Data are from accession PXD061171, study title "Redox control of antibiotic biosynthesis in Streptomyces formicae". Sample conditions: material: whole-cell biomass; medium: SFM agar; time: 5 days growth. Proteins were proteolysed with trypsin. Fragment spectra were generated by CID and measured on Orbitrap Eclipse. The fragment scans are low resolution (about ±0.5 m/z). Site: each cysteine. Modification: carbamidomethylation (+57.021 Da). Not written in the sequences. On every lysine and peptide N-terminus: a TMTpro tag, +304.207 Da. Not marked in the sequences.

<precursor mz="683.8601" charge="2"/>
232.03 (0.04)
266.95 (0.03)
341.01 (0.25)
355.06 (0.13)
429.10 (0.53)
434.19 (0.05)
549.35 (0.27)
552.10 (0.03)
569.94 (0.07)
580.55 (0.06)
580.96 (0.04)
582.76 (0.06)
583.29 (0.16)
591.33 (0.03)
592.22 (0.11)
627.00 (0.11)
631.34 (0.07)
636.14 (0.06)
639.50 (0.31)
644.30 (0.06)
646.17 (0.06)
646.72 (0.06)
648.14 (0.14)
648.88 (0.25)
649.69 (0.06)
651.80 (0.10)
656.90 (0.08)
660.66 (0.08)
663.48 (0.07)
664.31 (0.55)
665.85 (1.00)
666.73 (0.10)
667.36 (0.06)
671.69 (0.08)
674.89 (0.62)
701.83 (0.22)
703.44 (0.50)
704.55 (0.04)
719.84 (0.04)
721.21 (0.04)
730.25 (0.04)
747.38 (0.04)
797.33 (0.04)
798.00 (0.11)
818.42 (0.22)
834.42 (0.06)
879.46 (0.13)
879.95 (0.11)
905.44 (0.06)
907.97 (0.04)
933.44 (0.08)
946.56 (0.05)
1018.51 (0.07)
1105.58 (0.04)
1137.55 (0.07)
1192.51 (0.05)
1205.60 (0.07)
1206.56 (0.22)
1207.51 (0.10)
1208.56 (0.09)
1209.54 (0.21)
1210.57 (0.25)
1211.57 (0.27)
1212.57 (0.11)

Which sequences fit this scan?
  EDDGLALSSR (prob. 99%)

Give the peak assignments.
703.44 -> y7 | 818.42 -> y8 | 933.44 -> y9 | 434.19 -> b1 | 549.35 -> b2 | 664.31 -> b3 | 721.21 -> b4 | 834.42 -> b5 | 905.44 -> b6 | 1018.51 -> b7 | 1105.58 -> b8 | 1192.51 -> b9 | 674.89 -> precursor-H2O²⁺ | 704.55 -> y7 iso1